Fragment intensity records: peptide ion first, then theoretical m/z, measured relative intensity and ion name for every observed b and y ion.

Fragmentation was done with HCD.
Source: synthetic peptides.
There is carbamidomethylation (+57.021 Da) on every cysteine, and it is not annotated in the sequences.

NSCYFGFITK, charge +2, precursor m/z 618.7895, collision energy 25
147.1128=12 [y1], 202.0822=47 [b2], 248.1605=30 [y2], 356.7050=1 [y6++], 361.2445=17 [y3], 362.1129=35 [b3]
438.2367=1 [y7++], 508.3130=8 [y4], 518.2521=35 [y8++], 525.1762=7 [b4], 561.7681=19 [y9++], 565.3344=53 [y5]
672.2446=3 [b5], 712.4028=83 [y6], 729.2661=1 [b6], 875.4662=100 [y7], 876.3345=2 [b7], 989.4186=2 [b8]
1035.4968=79 [y8], 1090.4662=1 [b9], 1122.5288=8 [y9]

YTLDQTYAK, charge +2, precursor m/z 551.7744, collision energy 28
147.1128=6 [y1], 218.1499=6 [y2], 265.1183=31 [b2], 381.2133=10 [y3], 419.7189=4 [y7++], 470.2427=2 [y8++]
482.2609=7 [y4], 493.2293=2 [b4], 610.3195=15 [y5], 621.2878=2 [b5], 722.3356=1 [b6], 725.3464=48 [y6]
838.4305=100 [y7], 939.4782=48 [y8]

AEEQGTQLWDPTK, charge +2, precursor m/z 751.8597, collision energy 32
147.1128=12 [y1], 201.0870=55 [b2], 248.1605=11 [y2], 330.1296=13 [b3], 345.2133=100 [y3], 458.1881=3 [b4]
460.2402=48 [y4], 515.2096=3 [b5], 587.2986=2 [y10++], 646.3195=36 [y5], 744.3159=3 [b7], 759.4036=28 [y6]
857.4000=4 [b8], 887.4622=15 [y7], 988.5098=13 [y8], 1043.4792=2 [b9], 1045.5312=61 [y9], 1173.5898=9 [y10]
1302.6324=11 [y11]

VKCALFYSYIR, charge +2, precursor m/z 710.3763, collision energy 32
175.1190=79 [y1], 228.1707=99 [b2], 288.2030=15 [y2], 451.2664=14 [y3], 459.2384=16 [b4], 538.2984=35 [y4]
566.7784=7 [b9++], 572.3225=16 [b5], 701.3617=75 [y5], 719.3909=9 [b6], 848.4301=100 [y6], 961.5142=76 [y7]
1032.5513=58 [y8], 1192.5819=26 [y9]

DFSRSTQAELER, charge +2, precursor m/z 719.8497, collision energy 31
175.1190=23 [y1], 263.1026=5 [b2], 304.1616=2 [y2], 350.1347=1 [b3], 417.2456=11 [y3], 447.2092=1 [b8++]
506.2358=4 [b4], 511.7305=3 [b9++], 545.2860=2 [y9++], 546.2882=2 [y4], 568.2725=1 [b10++], 588.8020=4 [y10++]
593.2678=1 [b5], 617.3253=5 [y5], 632.7938=1 [b11++], 662.3362=100 [y11++], 694.3155=1 [b6], 745.3839=4 [y6]
822.3741=3 [b7], 846.4316=5 [y7], 893.4112=3 [b8], 933.4636=13 [y8], 1022.4537=16 [b9], 1135.5378=3 [b10]
1264.5804=12 [b11]

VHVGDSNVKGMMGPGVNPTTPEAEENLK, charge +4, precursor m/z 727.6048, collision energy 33
147.1128=23 [y1], 237.1346=93 [b2], 298.1454=8 [b6++], 336.2030=34 [b3], 374.2398=9 [y3], 465.2324=64 [y8++]
503.2824=14 [y4], 508.2514=12 [b5], 515.7562=7 [y9++], 614.8064=16 [y11++], 628.2997=13 [b12++], 632.3250=13 [y5]
656.8105=30 [b13++], 703.3621=47 [y6], 705.3369=7 [b14++], 709.3264=26 [b7], 721.3621=7 [y13++], 733.8476=42 [b15++]
783.3818=29 [b16++], 808.3948=30 [b8], 832.4047=27 [y7], 840.4033=26 [b17++], 929.4575=100 [y8], 1030.5051=24 [y9]
1124.5518=8 [b11], 1131.5529=12 [y10], 1228.6056=16 [y11]